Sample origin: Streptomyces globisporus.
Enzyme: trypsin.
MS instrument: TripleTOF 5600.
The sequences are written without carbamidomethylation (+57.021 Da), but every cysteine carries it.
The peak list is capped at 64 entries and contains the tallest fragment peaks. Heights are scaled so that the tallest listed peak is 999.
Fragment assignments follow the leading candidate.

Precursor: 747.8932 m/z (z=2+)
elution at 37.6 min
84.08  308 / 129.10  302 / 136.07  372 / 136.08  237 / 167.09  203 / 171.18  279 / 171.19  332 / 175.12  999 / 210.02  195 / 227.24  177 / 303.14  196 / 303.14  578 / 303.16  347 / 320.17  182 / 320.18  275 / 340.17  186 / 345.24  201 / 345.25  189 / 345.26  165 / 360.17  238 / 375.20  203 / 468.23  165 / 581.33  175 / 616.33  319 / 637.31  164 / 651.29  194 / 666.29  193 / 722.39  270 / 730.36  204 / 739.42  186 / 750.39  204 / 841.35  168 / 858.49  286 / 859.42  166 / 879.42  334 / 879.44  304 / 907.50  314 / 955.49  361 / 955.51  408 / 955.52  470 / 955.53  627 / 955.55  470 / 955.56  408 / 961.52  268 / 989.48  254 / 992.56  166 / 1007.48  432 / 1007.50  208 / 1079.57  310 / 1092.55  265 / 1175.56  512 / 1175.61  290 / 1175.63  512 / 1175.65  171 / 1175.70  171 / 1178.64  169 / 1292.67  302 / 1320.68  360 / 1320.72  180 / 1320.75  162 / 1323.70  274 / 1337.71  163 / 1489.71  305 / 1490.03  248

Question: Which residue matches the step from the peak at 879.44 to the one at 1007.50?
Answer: Difference 128.06, in line with glutamine (Q) (residue mass 128.06).

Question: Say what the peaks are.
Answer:
- 175.12: y(1)
- 303.14: b(2)-NH3
- 955.52: y(8)
- 1320.68: b(11)
- 616.33: y(5)
- 879.44: b(7)
- 1292.67: a(11)
- 1175.61: y(10)
- 989.48: b(8)-H2O
- 360.17: b(3)-NH3
- 1007.50: b(8)
- 750.39: b(6)
- 375.20: y(3)
- 320.17: b(2)
- 581.33: internal PIEQL
- 637.31: b(5)

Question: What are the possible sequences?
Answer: YRGYPIEQLAER
Match confidence: 99%
Not ruled out: nothing close

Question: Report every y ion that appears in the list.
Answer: y1, y3, y5, y8 and y10.

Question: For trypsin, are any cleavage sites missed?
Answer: 1 (after R2).